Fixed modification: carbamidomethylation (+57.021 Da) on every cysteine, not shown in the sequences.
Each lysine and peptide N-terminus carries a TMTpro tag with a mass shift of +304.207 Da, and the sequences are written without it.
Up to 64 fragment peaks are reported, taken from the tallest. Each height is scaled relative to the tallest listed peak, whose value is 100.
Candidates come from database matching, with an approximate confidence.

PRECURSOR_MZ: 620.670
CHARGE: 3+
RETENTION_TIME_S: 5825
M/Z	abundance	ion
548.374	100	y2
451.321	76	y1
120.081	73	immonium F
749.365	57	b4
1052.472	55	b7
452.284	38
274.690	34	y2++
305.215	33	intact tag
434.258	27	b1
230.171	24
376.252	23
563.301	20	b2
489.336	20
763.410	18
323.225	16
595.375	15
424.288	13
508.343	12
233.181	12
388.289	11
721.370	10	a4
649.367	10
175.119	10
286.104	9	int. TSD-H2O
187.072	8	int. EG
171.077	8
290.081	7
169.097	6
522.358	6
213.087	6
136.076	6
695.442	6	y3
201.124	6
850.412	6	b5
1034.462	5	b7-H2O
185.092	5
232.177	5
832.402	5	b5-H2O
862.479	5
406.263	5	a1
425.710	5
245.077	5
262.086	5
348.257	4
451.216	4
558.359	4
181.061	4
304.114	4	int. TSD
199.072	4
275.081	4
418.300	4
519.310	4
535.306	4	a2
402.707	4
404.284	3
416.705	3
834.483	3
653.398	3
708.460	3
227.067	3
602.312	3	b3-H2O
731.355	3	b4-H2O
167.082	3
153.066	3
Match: EEGETSDLFPK (99%)
Formula: C70[13C]14H132N14[15N]4O28 | Calculated monoisotopic mass: 1858.9810 Da | Bond coverage: 8 of 10 | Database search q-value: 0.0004 | Observed mass: 1858.988 Da

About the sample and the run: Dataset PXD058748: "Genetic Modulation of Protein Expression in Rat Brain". Source organism: Rattus norvegicus. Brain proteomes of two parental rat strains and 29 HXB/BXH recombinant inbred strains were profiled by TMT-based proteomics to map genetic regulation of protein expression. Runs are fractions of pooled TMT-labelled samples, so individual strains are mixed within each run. Sample details: material: whole brain. The proteins were cleaved with trypsin. Fragmentation: HCD; instrument: Orbitrap Fusion.